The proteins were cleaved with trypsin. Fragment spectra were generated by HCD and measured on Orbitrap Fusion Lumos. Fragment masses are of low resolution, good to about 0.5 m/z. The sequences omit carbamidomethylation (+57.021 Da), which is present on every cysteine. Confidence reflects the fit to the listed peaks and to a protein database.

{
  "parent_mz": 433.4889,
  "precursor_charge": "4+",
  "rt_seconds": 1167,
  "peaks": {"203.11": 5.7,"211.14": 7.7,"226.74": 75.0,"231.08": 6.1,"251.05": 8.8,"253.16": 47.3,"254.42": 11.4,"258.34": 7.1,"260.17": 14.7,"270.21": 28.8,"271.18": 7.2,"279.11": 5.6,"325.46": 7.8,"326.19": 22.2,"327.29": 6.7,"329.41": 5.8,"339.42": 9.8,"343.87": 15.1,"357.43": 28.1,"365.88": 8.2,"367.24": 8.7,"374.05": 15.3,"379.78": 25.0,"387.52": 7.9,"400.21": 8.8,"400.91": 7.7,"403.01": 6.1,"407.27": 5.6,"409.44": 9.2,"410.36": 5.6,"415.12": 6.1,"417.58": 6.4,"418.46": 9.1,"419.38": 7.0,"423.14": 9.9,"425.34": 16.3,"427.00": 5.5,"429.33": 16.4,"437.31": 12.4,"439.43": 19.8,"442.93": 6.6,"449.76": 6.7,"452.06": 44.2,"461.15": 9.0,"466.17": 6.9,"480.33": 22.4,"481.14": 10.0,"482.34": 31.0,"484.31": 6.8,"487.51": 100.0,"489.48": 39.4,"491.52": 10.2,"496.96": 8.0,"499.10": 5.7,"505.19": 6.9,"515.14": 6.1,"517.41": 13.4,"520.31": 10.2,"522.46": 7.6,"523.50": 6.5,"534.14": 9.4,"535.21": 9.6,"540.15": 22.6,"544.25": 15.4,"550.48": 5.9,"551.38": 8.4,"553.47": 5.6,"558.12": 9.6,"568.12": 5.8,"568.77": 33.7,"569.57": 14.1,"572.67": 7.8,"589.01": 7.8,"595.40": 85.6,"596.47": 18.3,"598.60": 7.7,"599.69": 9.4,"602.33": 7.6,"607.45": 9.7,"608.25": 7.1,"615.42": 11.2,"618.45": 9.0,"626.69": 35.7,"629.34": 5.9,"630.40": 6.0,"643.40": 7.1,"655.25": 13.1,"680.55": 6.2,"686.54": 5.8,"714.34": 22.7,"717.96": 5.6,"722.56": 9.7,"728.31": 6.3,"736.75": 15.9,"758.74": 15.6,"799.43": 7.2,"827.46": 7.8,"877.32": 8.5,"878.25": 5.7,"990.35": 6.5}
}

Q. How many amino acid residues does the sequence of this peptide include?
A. It contains 14 residues.

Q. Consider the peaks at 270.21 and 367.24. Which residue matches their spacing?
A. They sit 97.03 apart, and that matches proline (P) (residue mass 97.05).

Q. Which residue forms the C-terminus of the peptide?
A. Lysine, written K.

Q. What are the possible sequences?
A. LRPLDYAERHGYIK
Reliability: almost certain
Other candidates: none

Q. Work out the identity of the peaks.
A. 260.17 y2 | 452.06 y7++ | 487.51 y8++ | 568.77 y9++ | 270.21 b2 | 367.24 b3 | 595.40 b5 | 558.12 b9++ | 736.75 b12++ | 253.16 b2-NH3 | 379.78 b6++ or y9+++ | 480.33 y4 or b4 | 626.69 y10++ or b10++ | 429.33 precursor-H2O++++ | 596.47 b5 M+1

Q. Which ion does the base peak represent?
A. At m/z 487.51 the ion is y8++, which denotes the last 8 residues (AERHGYIK), charge 2+.

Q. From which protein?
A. Large ribosomal subunit protein uL2 (rpl-8, Q9XVF7), residues 29 to 42.